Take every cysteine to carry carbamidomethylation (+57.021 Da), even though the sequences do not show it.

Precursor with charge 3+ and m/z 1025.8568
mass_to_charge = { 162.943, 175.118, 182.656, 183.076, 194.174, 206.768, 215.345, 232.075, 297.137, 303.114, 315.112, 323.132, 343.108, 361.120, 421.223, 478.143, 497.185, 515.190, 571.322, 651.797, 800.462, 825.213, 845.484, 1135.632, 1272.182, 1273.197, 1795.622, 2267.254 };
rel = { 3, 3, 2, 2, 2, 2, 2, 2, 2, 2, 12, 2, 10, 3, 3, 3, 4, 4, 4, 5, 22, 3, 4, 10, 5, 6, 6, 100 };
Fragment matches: 175.118 [y1 +R], 571.322 [y5], 800.462 [y7 +TK], 2267.254 [y21], 1272.182 [y23^2+ +FE], 361.120 [b3 +EAC], 183.076 [b2-H2O], 343.108 [b3-H2O], 515.190 [b5-H2O], 232.075 [internal AC], 303.114 [internal ACA]
Likeliest peptide: EACATFEPGSIQYRPVGIALDTKGPEIR, possible, 60%
Observed mass: 3074.549 Da

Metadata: Sample conditions: organism: Carassius carassius. Proteins were proteolysed with trypsin. Mass spectrometer: Q Exactive.